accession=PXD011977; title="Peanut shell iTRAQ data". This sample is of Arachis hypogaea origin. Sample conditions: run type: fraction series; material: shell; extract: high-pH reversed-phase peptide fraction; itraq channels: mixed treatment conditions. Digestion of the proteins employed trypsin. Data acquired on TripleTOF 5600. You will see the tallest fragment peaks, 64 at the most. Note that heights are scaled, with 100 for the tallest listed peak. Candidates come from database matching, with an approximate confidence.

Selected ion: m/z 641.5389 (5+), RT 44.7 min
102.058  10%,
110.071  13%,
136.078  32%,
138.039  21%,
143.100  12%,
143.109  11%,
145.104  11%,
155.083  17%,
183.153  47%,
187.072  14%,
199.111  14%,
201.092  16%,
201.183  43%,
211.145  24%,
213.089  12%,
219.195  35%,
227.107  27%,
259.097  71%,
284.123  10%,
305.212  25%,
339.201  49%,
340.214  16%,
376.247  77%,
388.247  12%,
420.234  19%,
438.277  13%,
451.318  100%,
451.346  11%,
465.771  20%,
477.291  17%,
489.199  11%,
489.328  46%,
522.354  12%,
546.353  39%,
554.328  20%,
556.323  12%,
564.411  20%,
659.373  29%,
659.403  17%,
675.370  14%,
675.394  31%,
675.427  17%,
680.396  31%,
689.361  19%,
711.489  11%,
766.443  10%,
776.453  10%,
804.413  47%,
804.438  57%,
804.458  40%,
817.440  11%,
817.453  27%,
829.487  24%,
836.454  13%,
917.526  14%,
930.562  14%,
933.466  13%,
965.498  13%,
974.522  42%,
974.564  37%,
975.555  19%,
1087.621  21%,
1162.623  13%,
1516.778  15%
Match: LAALADLYVNDAFGTAHRAHASTEGVTK(+304.21) (low)
Neutral mass: 3202.658 Da
Fragment annotation:
| m/z | ion |
|---|---|
| 451.318 | y1 |
| 110.071 | imm(H) |
| 136.078 | imm(Y) |
| 305.212 | whole tag |